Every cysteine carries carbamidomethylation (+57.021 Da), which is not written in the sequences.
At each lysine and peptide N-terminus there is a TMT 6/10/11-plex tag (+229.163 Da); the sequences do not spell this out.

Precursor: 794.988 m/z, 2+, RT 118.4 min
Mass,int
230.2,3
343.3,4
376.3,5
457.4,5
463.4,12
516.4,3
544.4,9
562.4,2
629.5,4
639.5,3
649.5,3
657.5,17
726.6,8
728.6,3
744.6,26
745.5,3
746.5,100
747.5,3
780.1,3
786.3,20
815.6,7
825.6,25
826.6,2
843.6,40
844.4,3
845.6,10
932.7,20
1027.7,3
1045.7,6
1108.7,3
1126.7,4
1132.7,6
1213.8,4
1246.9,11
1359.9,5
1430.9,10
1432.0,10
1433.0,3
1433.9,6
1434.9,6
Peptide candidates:
* LNSLSVPSVSK (99%)
Chemical formula: C65[13C]8H127N15[15N]2O21
Monoisotopic mass: 1587.9602 Da
Order taken from the database: none
Ion assignments: 376.3 is y1; 463.4 is y2; 562.4 is y3; 649.5 is y4; 746.5 is y5; 845.6 is y6; 932.7 is y7; 1045.7 is y8; 1132.7 is y9; 1246.9 is y10; 343.3 is b1; 457.4 is b2; 544.4 is b3; 657.5 is b4; 744.6 is b5; 843.6 is b6; 1126.7 is b9; 1213.8 is b10; 728.6 is y5-H2O; 639.5 is b4-H2O; 726.6 is b5-H2O; 825.6 is b6-H2O; 1108.7 is b9-H2O; 516.4 is a3; 629.5 is a4; 815.6 is a6; 786.3 is parent-H2O^2; 745.5 is b5 13C; 747.5 is y5 13C; 844.4 is b6 13C

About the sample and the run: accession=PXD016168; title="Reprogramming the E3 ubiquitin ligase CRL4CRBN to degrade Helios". Biological source: Homo sapiens. Conditions of this sample: run type: fraction series; strain: Jurkat; material: cells; health: T-cell acute lymphoblastic leukemia cell line; time: 4 hours; tmt channels: vehicle (DMSO) x3, ALV1 1 µM, ALV2 1 µM; fraction: 17. Protease used: trypsin. Run on Orbitrap Fusion Lumos, fragmented with CID. Fragments were measured at unit resolution, so match them within 0.5 m/z.